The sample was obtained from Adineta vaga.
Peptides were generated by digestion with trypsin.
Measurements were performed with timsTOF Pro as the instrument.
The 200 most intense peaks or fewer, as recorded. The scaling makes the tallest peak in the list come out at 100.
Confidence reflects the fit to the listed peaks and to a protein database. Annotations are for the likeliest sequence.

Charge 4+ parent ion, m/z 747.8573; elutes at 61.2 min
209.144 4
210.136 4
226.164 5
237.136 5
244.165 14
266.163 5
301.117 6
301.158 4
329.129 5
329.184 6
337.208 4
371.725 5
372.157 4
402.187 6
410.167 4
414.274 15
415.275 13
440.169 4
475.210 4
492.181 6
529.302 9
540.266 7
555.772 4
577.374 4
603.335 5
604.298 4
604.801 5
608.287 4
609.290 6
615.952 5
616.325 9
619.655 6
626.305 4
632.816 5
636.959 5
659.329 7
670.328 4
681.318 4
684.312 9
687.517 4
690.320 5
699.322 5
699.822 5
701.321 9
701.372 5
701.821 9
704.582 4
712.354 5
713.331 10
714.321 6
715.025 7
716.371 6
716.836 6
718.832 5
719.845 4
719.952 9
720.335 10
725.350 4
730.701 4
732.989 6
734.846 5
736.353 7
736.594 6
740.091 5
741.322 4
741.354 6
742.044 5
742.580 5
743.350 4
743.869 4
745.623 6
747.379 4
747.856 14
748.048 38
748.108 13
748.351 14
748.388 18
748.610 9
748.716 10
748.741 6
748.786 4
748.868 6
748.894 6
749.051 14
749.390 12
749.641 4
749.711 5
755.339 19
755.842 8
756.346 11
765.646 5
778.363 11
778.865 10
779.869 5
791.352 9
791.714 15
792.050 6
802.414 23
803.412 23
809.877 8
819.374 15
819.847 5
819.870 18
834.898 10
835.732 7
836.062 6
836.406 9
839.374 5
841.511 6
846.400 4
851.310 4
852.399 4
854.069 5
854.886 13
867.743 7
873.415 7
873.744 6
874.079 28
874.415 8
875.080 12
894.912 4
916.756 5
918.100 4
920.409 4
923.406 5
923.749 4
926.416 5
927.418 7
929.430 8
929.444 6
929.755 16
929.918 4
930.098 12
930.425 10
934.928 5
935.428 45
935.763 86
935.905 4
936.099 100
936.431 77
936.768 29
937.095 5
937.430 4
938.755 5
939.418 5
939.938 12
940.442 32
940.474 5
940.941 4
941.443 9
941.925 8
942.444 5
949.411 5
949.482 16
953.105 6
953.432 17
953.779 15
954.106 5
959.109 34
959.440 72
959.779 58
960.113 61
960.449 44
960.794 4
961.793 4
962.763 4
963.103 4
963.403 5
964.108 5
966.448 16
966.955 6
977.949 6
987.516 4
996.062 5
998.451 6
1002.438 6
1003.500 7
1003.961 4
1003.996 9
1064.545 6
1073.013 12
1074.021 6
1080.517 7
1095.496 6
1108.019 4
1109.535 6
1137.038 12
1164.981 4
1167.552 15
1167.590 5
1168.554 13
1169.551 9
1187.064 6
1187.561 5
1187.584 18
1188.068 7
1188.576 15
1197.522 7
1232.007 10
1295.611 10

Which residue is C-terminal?
K (lysine).

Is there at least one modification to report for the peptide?
No reportable modification.

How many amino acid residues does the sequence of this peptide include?
The peptide is 26 residues long.

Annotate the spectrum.
936.10 -> y24+++ M+2, 935.76 -> y24+++ M+1, 936.43 -> y24+++ M+3, 959.44 -> y25+++ M+1, 960.11 -> y25+++ M+3, 959.78 -> y25+++ M+2, 935.43 -> y24+++, 959.11 -> y25+++, 803.41 -> y7 M+1, 802.41 -> y7, 949.48 -> y8, 791.71 -> y20+++, 1167.55 -> y10, 414.27 -> y4, 1188.58 -> y20++ M+3, 747.86 -> p++++, 244.17 -> y2, 1168.55 -> y10 M+1, 748.11 -> p++++ M+1, 939.94 -> y15++, 1295.61 -> y11, 701.82 -> y24++++, 1169.55 -> y10 M+2, 529.30 -> y5, 616.33 -> y6, 809.88 -> y13++, 873.42 -> y22+++, 1080.52 -> y9, 1188.07 -> y20++ M+2, 873.74 -> y22+++ M+1, 792.05 -> y20+++ M+1, 716.84 -> y12++, 1187.06 -> y20++, 301.12 -> internal-GEN, 699.32 -> b7-H2O, 1187.56 -> y20++ M+1, 636.96 -> b17+++, 604.80 -> b12++ M+1, 1108.02 -> y18++, 743.35 -> p-H2O++++, 555.77 -> b11++, 604.30 -> b12++

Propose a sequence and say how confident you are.
LAGENMTGAHKPYWHQSMFWSDLGPK (99%)